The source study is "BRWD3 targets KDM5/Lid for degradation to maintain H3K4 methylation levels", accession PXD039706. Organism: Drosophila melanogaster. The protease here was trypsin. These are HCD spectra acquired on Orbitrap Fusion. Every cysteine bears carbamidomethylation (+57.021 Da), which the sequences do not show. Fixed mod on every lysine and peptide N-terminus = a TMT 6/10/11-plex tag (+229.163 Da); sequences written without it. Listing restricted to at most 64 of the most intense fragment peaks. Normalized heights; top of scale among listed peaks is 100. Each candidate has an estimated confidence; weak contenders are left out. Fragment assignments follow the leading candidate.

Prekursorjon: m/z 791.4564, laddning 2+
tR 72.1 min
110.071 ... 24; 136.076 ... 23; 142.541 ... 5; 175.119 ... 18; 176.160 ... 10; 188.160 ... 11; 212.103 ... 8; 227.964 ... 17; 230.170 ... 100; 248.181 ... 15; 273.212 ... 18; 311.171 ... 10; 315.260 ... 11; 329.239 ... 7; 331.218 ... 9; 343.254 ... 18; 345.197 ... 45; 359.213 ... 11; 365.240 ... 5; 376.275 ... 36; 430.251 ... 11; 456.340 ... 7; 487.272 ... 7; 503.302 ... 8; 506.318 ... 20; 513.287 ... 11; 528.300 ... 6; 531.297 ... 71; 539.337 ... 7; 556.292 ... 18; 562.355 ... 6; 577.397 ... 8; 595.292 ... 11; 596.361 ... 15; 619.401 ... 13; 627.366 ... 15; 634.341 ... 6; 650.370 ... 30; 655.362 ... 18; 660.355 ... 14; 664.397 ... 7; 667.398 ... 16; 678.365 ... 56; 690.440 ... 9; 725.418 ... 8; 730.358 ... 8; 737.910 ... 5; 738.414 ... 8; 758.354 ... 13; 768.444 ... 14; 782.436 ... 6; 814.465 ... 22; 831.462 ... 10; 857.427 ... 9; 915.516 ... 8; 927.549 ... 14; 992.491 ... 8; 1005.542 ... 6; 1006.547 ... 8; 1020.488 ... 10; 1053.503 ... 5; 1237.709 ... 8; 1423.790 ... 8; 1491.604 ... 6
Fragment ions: y1 +K = 376.275, y2 +Y = 539.337, y3 +G = 596.361, y4 +A = 667.398, y5 +F = 814.465, y6 +L = 927.549, y9 +PNV = 1237.709, b1 +D = 345.197, b3 +PN = 556.292, b4 +V = 655.362, b5 +L = 768.444, b6 +F = 915.516, y4-NH3 = 650.370, a3 = 528.300, a4 = 627.366, int. PNV = 311.171, immonium Y = 136.076, tag ion = 230.170
Putative peptide: DPNVLFAGYK (0.99)
Elemental formula: C69[13C]8H118N14[15N]2O19 | Calculated monoisotopic mass: 1580.8968 Da | Error: +0.9 ppm | Intensity explained: 41% | Bond coverage: 8 of 9 | Observed mass: 1580.898 Da